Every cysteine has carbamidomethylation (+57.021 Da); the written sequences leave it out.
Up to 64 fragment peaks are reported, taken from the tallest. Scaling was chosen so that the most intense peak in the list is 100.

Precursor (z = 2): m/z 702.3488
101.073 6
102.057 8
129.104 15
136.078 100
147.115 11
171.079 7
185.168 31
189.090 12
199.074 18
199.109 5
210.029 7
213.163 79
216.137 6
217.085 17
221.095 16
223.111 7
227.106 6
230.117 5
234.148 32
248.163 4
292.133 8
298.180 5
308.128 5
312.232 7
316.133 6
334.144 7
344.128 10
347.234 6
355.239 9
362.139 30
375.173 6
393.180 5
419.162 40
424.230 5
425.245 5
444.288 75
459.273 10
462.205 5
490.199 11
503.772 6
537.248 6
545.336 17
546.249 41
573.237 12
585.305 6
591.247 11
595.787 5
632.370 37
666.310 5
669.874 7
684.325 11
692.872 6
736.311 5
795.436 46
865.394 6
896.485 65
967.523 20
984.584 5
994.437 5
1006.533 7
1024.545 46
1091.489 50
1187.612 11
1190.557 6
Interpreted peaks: 102.057 -> a1, 129.104 -> y1-H2O, 136.078 -> immonium Y, 147.115 -> y1, 189.090 -> a2, 199.074 -> b2-H2O, 199.109 -> internal TP, 216.137 -> y2-H2O, 217.085 -> b2, 221.095 -> internal YG, 230.117 -> internal GAT, 234.148 -> y2, 292.133 -> internal YGA, 298.180 -> internal PIS, 308.128 -> internal SYG, 347.234 -> y3, 362.139 -> b3-H2O, 393.180 -> internal YGAT, 419.162 -> b4-H2O, 444.288 -> y4, 490.199 -> b5-H2O, 503.772 -> y10-H2O²⁺, 545.336 -> y5, 585.305 -> y11-H2O²⁺, 591.247 -> b6-H2O, 632.370 -> y6, 795.436 -> y7, 896.485 -> y8, 967.523 -> y9, 1006.533 -> y10-H2O, 1024.545 -> y10, 1187.612 -> y11
Call: ESYGATYSTPISK
Estimated probability: 99%
Elemental formula: C62H94N14O23
Intensity explained: 64%
Cleavages seen: 11 of 12
Observed mass: 1402.683 Da
Stretches of unproven order: E1-S2
Looks chimeric with: VLVPEEEETETK, 2+, precursor 701.86. Ions: 213.163 -> b2, 248.163 -> y2, 312.232 -> b3, 865.394 -> y7, 994.437 -> y8, 1091.489 -> y9, 1190.557 -> y10

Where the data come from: Experimental condition: material: bacterial cells; medium: meat simulation medium; time: exponential growth phase. The digesting enzyme was trypsin. For these measurements the instrument was Q Exactive HF-X and fragmentation was done by HCD.